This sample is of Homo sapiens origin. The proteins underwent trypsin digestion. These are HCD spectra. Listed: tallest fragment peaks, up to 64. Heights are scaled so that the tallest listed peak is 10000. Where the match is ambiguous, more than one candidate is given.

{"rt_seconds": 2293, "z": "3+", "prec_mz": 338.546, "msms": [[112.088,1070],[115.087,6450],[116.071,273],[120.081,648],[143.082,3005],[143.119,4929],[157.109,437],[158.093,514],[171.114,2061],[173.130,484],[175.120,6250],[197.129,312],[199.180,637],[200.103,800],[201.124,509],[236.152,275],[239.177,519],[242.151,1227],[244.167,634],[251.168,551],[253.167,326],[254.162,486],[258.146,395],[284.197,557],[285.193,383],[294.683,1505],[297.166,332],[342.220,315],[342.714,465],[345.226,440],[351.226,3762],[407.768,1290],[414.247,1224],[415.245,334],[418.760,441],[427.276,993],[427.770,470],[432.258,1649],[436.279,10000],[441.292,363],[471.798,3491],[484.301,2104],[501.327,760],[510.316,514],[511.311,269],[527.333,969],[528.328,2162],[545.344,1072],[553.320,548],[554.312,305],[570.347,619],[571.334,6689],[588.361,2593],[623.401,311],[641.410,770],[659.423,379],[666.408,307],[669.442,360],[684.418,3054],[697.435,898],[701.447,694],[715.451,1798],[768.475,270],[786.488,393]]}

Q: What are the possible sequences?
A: AAGLLSGLRR
How sure: 99%

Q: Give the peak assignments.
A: 175.120: y1 +R, 501.327: y4 +GLR, 251.168: y4²⁺, 588.361: y5 +S, 294.683: y5²⁺, 701.447: y6 +L, 351.226: y6²⁺, 407.768: y7²⁺ +L, 436.279: y8²⁺ +G, 471.798: y9²⁺ +A, 143.082: b2 +AA, 200.103: b3 +G, 157.109: y1-H2O, 158.093: y1-NH3, 427.276: y3-NH3, 484.301: y4-NH3, 570.347: y5-H2O, 571.334: y5-NH3, 684.418: y6-NH3, 342.220: y6-H2O²⁺, 342.714: y6-NH3²⁺, 427.770: y8-NH3²⁺, 115.087: a2, 143.119: GL-CO internal, 171.114: GL internal, 173.130: LS-CO internal, 201.124: LS internal, 242.151: AGL internal, 258.146: LSG internal, 284.197: GLL internal, 414.247: SGLR internal, 112.088: imm. R-NH3

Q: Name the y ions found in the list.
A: y1, y4, y5, y6, y7, y8 and y9.

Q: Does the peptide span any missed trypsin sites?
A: 1 skipped, after R9.